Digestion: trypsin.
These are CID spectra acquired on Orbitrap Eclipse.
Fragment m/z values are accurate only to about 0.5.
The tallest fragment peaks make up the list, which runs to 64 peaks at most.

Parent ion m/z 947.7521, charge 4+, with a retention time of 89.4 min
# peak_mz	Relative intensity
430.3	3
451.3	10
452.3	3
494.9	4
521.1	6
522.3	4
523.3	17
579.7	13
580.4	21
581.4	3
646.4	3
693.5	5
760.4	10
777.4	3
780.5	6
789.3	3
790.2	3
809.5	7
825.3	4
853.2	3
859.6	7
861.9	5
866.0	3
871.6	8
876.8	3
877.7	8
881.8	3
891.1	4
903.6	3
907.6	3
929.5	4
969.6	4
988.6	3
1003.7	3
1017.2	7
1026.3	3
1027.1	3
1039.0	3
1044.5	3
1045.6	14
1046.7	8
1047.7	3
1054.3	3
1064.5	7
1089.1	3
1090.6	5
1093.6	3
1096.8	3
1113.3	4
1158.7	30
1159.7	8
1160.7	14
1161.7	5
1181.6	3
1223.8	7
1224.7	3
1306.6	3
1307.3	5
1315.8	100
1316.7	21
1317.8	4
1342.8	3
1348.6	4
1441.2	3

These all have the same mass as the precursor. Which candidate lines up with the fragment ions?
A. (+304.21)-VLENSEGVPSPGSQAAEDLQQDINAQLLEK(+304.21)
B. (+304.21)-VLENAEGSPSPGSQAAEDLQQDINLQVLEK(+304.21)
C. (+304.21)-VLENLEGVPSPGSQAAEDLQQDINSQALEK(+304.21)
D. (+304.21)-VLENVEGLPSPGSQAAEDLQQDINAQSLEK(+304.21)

Answer: D

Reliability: 99%
Labelled peaks: 451.3: y1, 452.3: y1 isotope, 523.3: b7²⁺, 580.4: y2, 581.4: y2 isotope, 646.4: b3, 693.5: y3, 760.4: b4, 780.5: y4, 859.6: b5, 988.6: b6, 1003.7: y15²⁺, 1039.0: y16²⁺, 1045.6: b7, 1046.7: b7 isotope, 1093.6: y7, 1158.7: b8, 1159.7: b8 isotope, 1223.8: y20²⁺, 1315.8: y22²⁺, 1342.8: b10